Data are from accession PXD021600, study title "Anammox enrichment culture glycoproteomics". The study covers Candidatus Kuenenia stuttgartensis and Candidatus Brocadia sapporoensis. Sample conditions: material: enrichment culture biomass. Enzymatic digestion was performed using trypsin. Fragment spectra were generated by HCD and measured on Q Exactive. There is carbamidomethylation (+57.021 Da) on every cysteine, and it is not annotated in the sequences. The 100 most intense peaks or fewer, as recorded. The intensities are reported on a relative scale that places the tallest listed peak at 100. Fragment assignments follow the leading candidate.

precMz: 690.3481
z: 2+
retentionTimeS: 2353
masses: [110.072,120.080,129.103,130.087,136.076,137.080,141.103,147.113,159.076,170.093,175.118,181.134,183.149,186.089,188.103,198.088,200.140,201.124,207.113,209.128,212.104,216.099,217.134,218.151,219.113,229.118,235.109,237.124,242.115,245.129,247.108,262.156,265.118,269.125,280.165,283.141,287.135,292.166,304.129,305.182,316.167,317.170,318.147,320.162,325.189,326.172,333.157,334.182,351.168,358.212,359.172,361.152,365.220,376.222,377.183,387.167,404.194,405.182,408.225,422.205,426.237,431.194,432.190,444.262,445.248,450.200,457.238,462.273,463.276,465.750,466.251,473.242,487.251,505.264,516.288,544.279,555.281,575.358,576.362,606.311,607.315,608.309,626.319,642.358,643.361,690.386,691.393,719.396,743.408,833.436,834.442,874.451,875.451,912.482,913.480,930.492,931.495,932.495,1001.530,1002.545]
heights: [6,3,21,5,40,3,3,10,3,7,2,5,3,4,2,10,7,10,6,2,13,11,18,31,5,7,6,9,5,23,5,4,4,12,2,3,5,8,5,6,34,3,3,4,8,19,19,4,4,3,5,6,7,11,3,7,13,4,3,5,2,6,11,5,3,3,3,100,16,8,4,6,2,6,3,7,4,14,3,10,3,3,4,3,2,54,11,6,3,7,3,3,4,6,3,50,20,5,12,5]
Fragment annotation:
147.113	y(1) +K
305.182	y(3) +GT
376.222	y(4) +A
505.264	y(5) +E
606.311	y(6) +T
719.396	y(7) +L
833.436	y(8) +N
930.492	y(9) +P
465.750	y(9)(2+)
1001.530	y(10) +A
216.099	b(3) +GGT
450.200	b(5) +YA
129.103	y(1)-18
130.087	y(1)-17
358.212	y(4)-18
487.251	y(5)-18
912.482	y(9)-18
457.238	y(9)-17(2+)
198.088	b(3)-18
361.152	b(4)-18
432.190	b(5)-18
188.103	a(3)
422.205	a(5)
283.141	int. APN
325.189	int. PNL
426.237	int. PNLT
555.281	int. PNLTE
626.319	int. PNLTEA
136.076	imm(Y)
137.080	imm(Y) isotope
466.251	y(9)(2+) isotope
607.315	y(6) isotope
834.442	y(8) isotope
913.480	y(9)-18 isotope
931.495	y(9) isotope
932.495	y(9) 2nd isotope
Match: GGTYAPNLTEAGTK
Assignment confidence: very high, 99%
Modified residues: none | Chemical formula: C59H94N16O22 | Monoisotopic mass: 1378.6729 Da | Precursor error: +6.4 ppm | Intensity explained: 34% | Bonds covered: 10 of 13 | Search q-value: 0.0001 | Measured neutral mass: 1378.682 Da | Stretches of unproven order: G1-T3, G12-T13